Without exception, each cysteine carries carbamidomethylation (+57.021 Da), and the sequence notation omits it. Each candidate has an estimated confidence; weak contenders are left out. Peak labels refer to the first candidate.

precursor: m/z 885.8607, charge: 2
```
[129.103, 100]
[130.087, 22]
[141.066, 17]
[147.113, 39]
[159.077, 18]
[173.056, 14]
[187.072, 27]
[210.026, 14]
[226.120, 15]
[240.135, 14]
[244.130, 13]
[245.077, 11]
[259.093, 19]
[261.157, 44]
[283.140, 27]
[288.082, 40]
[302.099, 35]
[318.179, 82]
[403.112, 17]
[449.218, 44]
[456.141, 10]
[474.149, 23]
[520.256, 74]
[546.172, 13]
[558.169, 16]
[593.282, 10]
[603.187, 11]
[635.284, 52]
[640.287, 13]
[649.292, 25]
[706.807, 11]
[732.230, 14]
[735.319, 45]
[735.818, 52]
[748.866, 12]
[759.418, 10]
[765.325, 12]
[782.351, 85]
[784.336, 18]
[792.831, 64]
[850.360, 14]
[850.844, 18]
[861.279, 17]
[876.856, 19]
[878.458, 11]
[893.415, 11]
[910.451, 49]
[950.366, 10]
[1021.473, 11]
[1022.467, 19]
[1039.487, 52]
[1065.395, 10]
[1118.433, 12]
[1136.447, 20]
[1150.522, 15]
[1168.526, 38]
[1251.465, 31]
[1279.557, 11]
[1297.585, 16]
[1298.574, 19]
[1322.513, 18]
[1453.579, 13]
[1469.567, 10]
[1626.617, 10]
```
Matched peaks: 147.11 -> y1 +K; 261.16 -> y2 +N; 318.18 -> y3 +G; 449.22 -> y4 +M; 520.26 -> y5 +A; 635.28 -> y6 +D; 782.35 -> y7 +F; 910.45 -> y8 +K; 1039.49 -> y9 +E; 1168.53 -> y10 +E; 1297.59 -> y11 +E; 649.29 -> y11 2+; 706.81 -> y12 2+ +D; 735.32 -> y13 2+ +G; 792.83 -> y14 2+ +D; 187.07 -> b2 +AD; 302.10 -> b3 +D; 474.15 -> b5 +GD; 603.19 -> b6 +E; 732.23 -> b7 +E; 861.28 -> b8 +E; 1136.45 -> b10 +KF; 1251.47 -> b11 +D; 1322.51 -> b12 +A; 129.10 -> y1-H2O; 130.09 -> y1-NH3; 244.13 -> y2-NH3; 765.33 -> y7-NH3; 893.42 -> y8-NH3; 1021.47 -> y9-H2O; 1022.47 -> y9-NH3; 1150.52 -> y10-H2O; 1279.56 -> y11-H2O; 640.29 -> y11-H2O 2+; 456.14 -> b5-H2O; 1118.43 -> b10-H2O; 159.08 -> a2; 876.86 -> precursor-H2O 2+; 173.06 -> int. DG; 245.08 -> int. DE; 259.09 -> int. EE; 288.08 -> int. DDG; 403.11 -> int. DDGD; 735.82 -> y13 2+ 13C
Candidate sequences:
  ADDGDEEEKFDAMGNK (confident, 99%)
Modifications: none | Formula: C71H107N19O32S | Calculated mass: 1769.7050 Da | Mass error: +1.0 ppm | Explained intensity: 83% | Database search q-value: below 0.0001 | Organism: Gibberella zeae | Neutral mass: 1769.707 Da

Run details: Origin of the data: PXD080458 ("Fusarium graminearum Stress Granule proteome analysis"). The sample was prepared from Fusarium graminearum. Experimental condition: extract: stress granule-enriched fraction. The digesting enzyme was trypsin. Instrument: Q Exactive.